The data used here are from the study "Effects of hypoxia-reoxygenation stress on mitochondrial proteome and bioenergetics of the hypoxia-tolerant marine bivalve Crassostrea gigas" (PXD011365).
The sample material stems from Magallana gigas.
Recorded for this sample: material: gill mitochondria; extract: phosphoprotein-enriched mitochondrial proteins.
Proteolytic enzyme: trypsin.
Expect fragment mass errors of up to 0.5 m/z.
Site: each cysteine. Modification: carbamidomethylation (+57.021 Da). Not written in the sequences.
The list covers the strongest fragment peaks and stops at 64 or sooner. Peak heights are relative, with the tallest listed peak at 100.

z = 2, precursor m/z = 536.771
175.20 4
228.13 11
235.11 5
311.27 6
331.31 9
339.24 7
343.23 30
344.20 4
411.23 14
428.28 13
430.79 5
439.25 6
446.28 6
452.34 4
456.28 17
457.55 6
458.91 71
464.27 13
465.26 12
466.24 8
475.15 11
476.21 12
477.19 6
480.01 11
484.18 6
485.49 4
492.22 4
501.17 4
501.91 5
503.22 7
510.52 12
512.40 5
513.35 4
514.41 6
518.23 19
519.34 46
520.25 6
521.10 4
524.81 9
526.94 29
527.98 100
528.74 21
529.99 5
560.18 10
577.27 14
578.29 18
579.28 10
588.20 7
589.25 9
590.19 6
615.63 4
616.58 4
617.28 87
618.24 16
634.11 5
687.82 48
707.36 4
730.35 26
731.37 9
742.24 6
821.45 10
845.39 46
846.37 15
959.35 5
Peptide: LNDLGNDGVR - 99%
Mods: none | Elemental formula: C43H73N15O17 | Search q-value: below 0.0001 | Protein match: Receptor ligand binding region domain-containing protein (A0A8W8KBL8) | Residues: 248-257 | Observed mass: 1071.527 Da | Stretches of unproven order: G8-V9
Fragment annotation: y1 (175.20) | b2 (228.13) | y3 (331.31) | b3 (343.23) | a4 (428.28) | b4-17 (439.25) | y4 (446.28) | b4 (456.28) | parent-18(2+) (527.98) | y5 (560.18) | y6 (617.28) | y6 M+1 (618.24) | y7 (730.35) | y7 M+1 (731.37) | b7 (742.24) | y8 (845.39) | y8 M+1 (846.37) | y9 (959.35)